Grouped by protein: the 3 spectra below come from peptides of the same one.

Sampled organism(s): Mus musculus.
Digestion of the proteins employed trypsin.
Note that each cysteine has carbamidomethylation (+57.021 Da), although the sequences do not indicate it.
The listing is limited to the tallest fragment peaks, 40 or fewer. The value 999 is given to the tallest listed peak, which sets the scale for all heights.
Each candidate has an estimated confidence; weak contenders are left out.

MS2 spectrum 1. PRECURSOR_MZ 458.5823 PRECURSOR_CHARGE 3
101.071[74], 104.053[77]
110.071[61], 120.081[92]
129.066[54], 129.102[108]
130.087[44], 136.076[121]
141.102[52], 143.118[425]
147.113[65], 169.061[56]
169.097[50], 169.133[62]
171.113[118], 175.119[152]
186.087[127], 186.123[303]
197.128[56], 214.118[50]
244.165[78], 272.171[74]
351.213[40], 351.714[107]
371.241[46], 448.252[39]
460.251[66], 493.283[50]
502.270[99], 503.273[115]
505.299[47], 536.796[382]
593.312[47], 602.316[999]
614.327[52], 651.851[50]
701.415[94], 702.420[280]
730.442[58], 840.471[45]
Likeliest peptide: AVMSQLQRPSTR (prob. 0.99)
Assigned peaks: 101.071: immonium Q, 104.053: immonium M, 143.118: a2, 171.113: b2, 175.119: y1, 460.251: y4, 493.283: y8++, 536.796: y9++, 593.312: y10-H2O++, 602.316: y10++, 651.851: y11++, 840.471: y7-NH3

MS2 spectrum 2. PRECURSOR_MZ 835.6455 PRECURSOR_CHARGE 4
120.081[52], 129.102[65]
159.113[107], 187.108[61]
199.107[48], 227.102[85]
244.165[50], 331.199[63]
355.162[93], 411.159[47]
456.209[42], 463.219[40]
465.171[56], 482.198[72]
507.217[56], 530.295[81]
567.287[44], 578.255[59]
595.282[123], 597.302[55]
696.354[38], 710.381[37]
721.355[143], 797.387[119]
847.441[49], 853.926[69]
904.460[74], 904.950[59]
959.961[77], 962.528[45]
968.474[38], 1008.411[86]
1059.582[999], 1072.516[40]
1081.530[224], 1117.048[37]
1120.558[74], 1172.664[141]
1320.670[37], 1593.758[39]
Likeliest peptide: SVFECQEQVAPEQTLSDATVCLHIHESPK (prob. 0.99)
Assigned peaks: 120.081: immonium F, 129.102: y1-H2O, 159.113: a2, 187.108: b2, 199.107: int(PE-CO), 227.102: int(PE), 244.165: y2, 331.199: y3, 355.162: int(PEQ), 456.209: int(PEQT), 463.219: b4, 597.302: y5, 696.354: y12++, 710.381: y6, 721.355: y19+++, 797.387: y14++, 847.441: y7, 853.926: y15++, 904.460: y16++, 959.961: y17-NH3++, 968.474: y17++, 1008.411: b8, 1072.516: y19-H2O++, 1081.530: y19++, 1117.048: y20++, 1120.558: y9, 1320.670: y11, 1593.758: y14

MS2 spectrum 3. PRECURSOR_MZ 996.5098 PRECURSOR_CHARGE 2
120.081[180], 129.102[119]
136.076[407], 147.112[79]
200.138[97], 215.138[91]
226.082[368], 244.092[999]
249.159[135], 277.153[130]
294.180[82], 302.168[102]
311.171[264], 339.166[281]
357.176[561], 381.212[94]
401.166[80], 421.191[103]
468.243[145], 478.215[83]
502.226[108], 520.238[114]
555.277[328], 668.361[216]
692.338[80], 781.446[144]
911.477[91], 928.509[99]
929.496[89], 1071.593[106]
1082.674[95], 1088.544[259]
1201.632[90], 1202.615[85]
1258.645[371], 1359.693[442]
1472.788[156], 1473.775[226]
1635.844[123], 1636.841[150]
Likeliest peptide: ENIYLTGLCFLLSSSFK (prob. 0.99)
Assigned peaks: 120.081: immonium F, 129.102: y1-H2O, 136.076: immonium Y, 147.112: y1, 215.138: int(LT), 226.082: b2-H2O, 244.092: b2, 277.153: y2-NH3, 294.180: y2, 339.166: b3-H2O, 357.176: b3, 381.212: y3, 421.191: int(LCF), 468.243: y4, 502.226: b4-H2O, 520.238: b4, 555.277: y5, 668.361: y6, 781.446: y7, 911.477: y8-NH3, 928.509: y8, 1088.544: y9, 1201.632: y10, 1258.645: y11, 1359.693: y12, 1472.788: y13, 1635.844: y14, 1636.841: y14 M+1

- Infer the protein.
  Integrin alpha-X (Itgax, Q9QXH4).

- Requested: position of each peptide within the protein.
  ENIYLTGLCFLLSSSFK (118-134), AVMSQLQRPSTR (177-188), SVFECQEQVAPEQTLSDATVCLHIHESPK (636-664).

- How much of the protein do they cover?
  In residues: 58 of 1169, or 5%.